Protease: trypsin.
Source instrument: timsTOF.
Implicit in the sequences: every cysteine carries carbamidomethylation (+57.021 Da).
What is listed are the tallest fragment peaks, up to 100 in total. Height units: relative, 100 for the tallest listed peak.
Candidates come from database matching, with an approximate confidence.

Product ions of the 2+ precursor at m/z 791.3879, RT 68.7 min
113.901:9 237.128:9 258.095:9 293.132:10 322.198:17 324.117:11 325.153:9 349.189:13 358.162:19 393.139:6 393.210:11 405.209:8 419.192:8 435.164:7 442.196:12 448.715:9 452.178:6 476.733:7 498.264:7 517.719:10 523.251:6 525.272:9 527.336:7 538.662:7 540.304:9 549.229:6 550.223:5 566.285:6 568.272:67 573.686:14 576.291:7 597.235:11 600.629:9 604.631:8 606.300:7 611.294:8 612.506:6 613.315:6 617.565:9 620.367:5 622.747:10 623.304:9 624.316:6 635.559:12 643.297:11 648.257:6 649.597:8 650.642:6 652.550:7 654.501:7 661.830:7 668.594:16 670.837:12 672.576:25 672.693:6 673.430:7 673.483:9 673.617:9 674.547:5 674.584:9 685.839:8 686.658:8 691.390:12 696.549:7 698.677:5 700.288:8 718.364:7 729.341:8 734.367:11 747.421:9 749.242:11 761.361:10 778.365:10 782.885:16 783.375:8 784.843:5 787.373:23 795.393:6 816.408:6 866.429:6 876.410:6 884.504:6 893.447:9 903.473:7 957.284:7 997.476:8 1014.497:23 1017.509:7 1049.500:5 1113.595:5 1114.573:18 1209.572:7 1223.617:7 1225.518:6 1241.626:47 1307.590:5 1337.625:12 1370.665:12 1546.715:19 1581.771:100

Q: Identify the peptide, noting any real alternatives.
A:
  NPEQVNLYQFMAK - almost certain

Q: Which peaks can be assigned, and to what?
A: 324.12 b3-NH3, 349.19 y3, 405.21 LYQ internal, 452.18 b4-NH3, 568.27 b5, 624.32 y5, 685.84 y11(2+), 734.37 y12(2+), 778.37 b7-NH3, 782.89 p-NH3(2+), 787.37 y6, 795.39 b7, 997.48 y8-NH3, 1014.50 y8, 1241.63 y10, 1370.67 y11, 1581.77 p

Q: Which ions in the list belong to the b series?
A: b5 and b7.